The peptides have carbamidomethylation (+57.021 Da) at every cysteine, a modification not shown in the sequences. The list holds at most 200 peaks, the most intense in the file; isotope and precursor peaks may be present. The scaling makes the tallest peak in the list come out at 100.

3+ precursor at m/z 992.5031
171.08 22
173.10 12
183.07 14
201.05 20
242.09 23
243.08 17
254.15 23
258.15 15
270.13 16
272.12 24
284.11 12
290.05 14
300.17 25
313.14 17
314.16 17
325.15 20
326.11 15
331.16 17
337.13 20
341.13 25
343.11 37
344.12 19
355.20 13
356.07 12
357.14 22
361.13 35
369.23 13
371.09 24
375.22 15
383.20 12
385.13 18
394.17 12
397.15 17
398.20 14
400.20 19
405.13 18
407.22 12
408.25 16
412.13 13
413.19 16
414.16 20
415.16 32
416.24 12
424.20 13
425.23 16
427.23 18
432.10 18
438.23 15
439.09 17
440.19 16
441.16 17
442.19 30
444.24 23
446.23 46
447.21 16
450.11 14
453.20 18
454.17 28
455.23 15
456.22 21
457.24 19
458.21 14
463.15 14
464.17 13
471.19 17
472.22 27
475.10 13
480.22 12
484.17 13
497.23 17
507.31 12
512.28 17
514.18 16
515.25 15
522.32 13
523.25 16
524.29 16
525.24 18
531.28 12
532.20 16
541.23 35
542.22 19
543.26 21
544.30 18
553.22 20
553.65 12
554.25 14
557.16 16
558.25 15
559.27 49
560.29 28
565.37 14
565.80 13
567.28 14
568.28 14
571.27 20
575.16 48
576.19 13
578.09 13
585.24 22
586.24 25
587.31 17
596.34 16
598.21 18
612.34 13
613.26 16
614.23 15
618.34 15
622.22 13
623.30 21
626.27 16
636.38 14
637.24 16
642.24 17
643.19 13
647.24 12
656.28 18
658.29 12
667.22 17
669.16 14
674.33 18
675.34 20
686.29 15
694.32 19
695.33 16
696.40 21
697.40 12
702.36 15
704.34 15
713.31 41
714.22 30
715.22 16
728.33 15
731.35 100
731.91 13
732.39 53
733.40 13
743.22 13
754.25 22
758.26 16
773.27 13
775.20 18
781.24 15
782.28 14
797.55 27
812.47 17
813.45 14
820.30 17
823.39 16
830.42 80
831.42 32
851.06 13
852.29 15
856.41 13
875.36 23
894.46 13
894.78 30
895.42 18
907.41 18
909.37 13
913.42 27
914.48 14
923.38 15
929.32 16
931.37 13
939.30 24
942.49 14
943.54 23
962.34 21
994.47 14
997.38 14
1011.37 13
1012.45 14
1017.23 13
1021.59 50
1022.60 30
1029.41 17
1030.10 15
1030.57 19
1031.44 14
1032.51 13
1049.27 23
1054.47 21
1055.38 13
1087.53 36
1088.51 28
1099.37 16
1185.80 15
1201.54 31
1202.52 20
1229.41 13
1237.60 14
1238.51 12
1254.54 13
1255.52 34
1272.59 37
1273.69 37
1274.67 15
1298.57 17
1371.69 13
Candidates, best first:
  TSATVDGVVTVVDCEAVANGSLVGDIDALK	90%
Elemental formula: C125H211N33O48S
Explained intensity: 23%
Bonds covered: 13 of 29
From protein: Cobalamin biosynthesis protein CobW (Tery_1027, Q117C2)
Location: 123-152
Order taken from the database: T1-T4, V5-D6, G7-T10, V11-A16, L22-G24, A28-K30
Assignments: 331.16 = y3; 446.23 = y4; 559.27 = y5; 674.33 = y6; 943.54 = y9; 1030.57 = y10; 1087.53 = y11; 1201.54 = y12; 1272.59 = y13; 1371.69 = y14; 361.13 = b4; 575.16 = b6; 931.37 = b10; 171.08 = b2-H2O; 343.11 = b4-H2O; 442.19 = b5-H2O; 557.16 = b6-H2O; 913.42 = b10-H2O; 242.09 = b3-H2O or y2-H2O; 731.35 = y7 or b8; 830.42 = y8 or b9; 1012.45 = b11-H2O or y10-H2O; 447.21 = y4+i; 576.19 = b6+i; 914.48 = b10-H2O+i; 1031.44 = y10+i; 1088.51 = y11+i; 1202.52 = y12+i; 1273.69 = y13+i

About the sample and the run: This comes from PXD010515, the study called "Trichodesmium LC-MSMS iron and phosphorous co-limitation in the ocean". In terms of species, the sample is from Trichodesmium erythraeum IMS101. Sample details: strain: IMS101. The digesting enzyme was trypsin. Acquired on Orbitrap Fusion. Low-resolution MS/MS; allow 0.5 m/z on fragment masses.